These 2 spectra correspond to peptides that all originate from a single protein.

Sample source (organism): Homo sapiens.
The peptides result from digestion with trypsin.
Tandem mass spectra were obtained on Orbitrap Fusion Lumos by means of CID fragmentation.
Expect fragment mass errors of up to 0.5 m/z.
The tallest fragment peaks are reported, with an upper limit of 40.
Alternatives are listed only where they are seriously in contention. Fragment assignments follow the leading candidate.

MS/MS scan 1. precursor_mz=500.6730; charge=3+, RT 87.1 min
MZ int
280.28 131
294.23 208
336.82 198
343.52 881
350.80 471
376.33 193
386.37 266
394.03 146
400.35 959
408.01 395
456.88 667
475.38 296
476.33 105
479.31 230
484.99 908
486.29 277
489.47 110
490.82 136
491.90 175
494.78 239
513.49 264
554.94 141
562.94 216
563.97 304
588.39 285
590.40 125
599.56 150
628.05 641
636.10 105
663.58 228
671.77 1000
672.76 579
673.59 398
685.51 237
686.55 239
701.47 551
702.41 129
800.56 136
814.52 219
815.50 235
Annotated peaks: y5 475.38 | y6 588.39 | y7 701.47 | y8 800.56 | b1(2+) 294.23 | b2(2+) 350.80 | b3(2+) 400.35 | b4(2+) 456.88 | b5(2+) 513.49 | b6(2+) 563.97 | b7(2+) 599.56 | b8(2+) 628.05 | b9(2+) 663.58 | b6-H2O(2+) 554.94 | p-H2O(3+) 494.78 | y5 13C 476.33 | y7 13C 702.41
Proposed sequence: (tmt)-K(tmt)LVIITAGAR - secure

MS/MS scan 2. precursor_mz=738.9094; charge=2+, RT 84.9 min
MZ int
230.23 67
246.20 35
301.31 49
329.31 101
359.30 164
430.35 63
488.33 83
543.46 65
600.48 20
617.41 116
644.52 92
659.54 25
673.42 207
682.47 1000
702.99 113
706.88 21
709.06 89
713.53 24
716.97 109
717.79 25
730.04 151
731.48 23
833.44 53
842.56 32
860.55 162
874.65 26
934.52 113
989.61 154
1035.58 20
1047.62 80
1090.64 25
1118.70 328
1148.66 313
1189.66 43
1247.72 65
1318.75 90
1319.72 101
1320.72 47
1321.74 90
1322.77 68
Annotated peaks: y3 359.30 | y4 488.33 | y5 617.41 | y7 833.44 | y8 934.52 | y9 1047.62 | y10 1148.66 | b1 329.31 | b2 430.35 | b3 543.46 | b4 644.52 | b5 731.48 | b6 860.55 | b7 989.61 | b8 1118.70 | b9 1189.66 | b10(2+) 673.42 | y5-NH3 600.48 | b5-H2O 713.53 | b6-H2O 842.56 | a1 301.31 | a8 1090.64 | p-H2O(2+) 730.04
Proposed sequence: (tmt)-VTLTSEEEARL - secure

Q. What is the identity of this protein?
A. L-lactate dehydrogenase A chain (LDHA, P00338).

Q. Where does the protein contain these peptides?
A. KLVIITAGAR (90-99), VTLTSEEEARL (306-316).

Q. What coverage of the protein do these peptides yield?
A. Of 332 residues, they cover 21 (6%).